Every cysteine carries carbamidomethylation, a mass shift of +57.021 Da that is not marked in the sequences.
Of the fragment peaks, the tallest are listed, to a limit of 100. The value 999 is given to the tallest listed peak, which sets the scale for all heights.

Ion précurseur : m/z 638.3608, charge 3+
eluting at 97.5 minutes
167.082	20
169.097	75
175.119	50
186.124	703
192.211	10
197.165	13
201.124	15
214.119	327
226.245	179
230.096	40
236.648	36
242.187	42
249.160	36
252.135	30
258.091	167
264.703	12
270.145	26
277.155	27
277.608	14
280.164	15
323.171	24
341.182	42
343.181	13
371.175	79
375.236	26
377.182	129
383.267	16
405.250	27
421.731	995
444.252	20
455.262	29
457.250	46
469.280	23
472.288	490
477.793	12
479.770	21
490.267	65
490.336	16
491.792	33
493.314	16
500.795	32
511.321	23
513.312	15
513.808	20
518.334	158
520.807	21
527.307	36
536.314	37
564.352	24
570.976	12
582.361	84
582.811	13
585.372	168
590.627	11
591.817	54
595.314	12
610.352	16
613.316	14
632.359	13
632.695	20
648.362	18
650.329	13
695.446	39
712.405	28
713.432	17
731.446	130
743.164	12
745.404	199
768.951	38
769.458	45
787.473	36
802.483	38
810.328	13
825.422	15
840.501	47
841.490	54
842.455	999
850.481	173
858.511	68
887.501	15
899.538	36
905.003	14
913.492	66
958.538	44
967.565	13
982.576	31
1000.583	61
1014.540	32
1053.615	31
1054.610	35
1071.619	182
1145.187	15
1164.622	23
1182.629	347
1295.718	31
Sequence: NVYIKIPATAPCIPSIR, probability 99%
Molecular formula: C87H145N23O23S | Monoisotopic mass: 1912.0604 Da | Cleavages seen: 13 of 16 | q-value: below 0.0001 | Precursor neutral mass: 1912.061 Da | Stretches of unproven order: N1-V2, P7-A8, S15-I16
Peak identities: internal-PA (169.097), y1 (175.119), a2 (186.124), internal-SI (201.124), b2 (214.119), internal-PC-CO (230.096), y4++ (236.648), internal-IK (242.187), internal-YI-CO (249.160), internal-PAT-H2O (252.135), internal-PC (258.091), internal-PAT (270.145), internal-YI (277.155), internal-PATA (341.182), internal-PCI (371.175), y3 (375.236), b3 (377.182), internal-YIK (405.250), y7++ (421.731), y4-NH3 (455.262), y8++ (457.250), y4 (472.288), b4 (490.267), b9-H2O++ (491.792), b9++ (500.795), internal-YIKI (518.334), b10-H2O++ (527.307), b10++ (536.314), y11-H2O++ (582.811), y5 (585.372), y11++ (591.817), precursor-H2O+++ (632.359), precursor-H2O+++ 13C (632.695), y12++ (648.362), y13++ (712.405), b6-H2O (713.432), b6 (731.446), y6 (745.404), y14++ (768.951), y14++ 13C (769.458), y7-NH3 (825.422), y7 (842.455), y15++ (850.481), b8 (899.538), y8 (913.492), b9-H2O (982.576), b9 (1000.583), y9 (1014.540), b10-H2O (1053.615), b10-H2O 13C (1054.610), b10 (1071.619), y11-H2O (1164.622), y11 (1182.629), y12 (1295.718)

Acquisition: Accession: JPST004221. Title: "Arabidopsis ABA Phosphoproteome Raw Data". In terms of species, the sample is from Arabidopsis thaliana. The sample: strain: Col-0; genotype: wild type; material: root; treatment: abscisic acid (ABA); dose: 50 µM; time: 0 min; extract: phosphopeptide enrichment (HAMMOC). Digest: trypsin. Run on Q Exactive, fragmented with HCD.